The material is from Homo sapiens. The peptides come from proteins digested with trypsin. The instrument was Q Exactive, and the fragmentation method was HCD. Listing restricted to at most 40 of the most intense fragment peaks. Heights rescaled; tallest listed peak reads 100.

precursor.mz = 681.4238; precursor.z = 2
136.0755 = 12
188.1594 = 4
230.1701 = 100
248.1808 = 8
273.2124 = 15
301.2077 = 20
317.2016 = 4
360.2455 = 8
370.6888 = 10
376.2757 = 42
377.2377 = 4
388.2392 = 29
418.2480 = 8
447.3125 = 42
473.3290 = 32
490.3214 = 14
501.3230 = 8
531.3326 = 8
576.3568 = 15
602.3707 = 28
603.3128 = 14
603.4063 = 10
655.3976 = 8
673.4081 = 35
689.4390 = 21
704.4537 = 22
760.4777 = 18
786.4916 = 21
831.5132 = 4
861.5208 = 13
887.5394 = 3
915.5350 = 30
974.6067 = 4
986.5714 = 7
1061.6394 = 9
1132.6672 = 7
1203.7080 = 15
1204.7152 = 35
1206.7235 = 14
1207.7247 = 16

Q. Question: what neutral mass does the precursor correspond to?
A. By the relation M = (m/z − 1.00728) × 2, M is 1360.833 Da.

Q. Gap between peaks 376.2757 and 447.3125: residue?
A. The interval measures 71.0368 and matches alanine (A), residue mass 71.0371.

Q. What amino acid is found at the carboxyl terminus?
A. The residue is lysine (K).

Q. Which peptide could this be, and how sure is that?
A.
1) (+229.16)-ASITALEAK(+229.16) - 99%

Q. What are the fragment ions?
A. 230.17 tag ion; 273.21 a1; 301.21 b1; 360.25 a2; 376.28 y1; 388.24 b2; 447.31 y2; 473.33 a3; 501.32 b3; 576.36 y3; 602.37 b4; 655.40 b5-H2O; 673.41 b5; 689.44 y4; 760.48 y5; 786.49 b6; 861.52 y6; 887.54 a7; 915.54 b7; 974.61 y7; 986.57 b8; 1061.64 y8

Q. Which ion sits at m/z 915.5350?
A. It is b7 at m/z 915.5350: the first 7 residues (ASITALE), charge 1+.